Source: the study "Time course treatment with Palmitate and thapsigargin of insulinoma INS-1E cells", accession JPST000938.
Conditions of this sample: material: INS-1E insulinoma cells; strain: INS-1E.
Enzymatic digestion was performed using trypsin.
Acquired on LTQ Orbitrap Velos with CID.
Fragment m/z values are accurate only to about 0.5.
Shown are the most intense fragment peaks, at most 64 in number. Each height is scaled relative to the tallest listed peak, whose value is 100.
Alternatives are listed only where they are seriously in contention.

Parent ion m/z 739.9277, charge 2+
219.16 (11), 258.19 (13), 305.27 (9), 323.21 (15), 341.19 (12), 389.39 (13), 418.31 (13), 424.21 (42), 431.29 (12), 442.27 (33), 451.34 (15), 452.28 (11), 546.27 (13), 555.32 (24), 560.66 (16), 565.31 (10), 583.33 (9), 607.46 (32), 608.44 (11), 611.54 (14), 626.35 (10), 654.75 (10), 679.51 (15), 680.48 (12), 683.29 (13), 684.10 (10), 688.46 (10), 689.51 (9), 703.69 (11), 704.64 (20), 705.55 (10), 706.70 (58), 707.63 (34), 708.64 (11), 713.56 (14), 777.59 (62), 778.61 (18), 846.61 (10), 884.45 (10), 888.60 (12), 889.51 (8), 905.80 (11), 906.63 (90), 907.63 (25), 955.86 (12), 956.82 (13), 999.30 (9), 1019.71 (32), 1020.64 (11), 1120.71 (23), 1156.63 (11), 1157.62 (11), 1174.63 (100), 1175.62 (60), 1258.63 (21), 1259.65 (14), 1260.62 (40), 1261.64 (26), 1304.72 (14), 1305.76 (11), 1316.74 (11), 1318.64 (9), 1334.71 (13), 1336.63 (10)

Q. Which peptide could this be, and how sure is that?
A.
1. [+42.0106]-AGSTTIEAVK[+304.2054]R - confident, 99%

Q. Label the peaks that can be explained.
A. y5 at 906.63, y4 at 777.59, y3 at 706.70, y3 M+1 at 707.63, b5-H2O at 442.27, y2 at 607.46, y6 at 1019.71, y5 M+1 at 907.63, b6-H2O at 555.32, y7 at 1120.71, y4 M+1 at 778.61, y8++ at 611.54, b10 at 1304.72, b3 at 258.19, y5-H2O at 888.60, b4-H2O at 341.19, y2 M+1 at 608.44, b10 M+1 at 1305.76, y6 M+1 at 1020.64, y3-H2O at 688.46, y5-H2O M+1 at 889.51

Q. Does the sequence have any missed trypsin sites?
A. After K10; 1 in total.

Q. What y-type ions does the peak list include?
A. y2, y3, y4, y5, y6, y7 and y8.

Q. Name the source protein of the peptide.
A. Tropomyosin alpha-3 chain (Tpm3, Q63610, Rattus norvegicus), residues 2 to 12; number of other genes with the same peptide: 1.

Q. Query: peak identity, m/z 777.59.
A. m/z 777.59: y4, the last 4 residues (AVKR), charge 1+.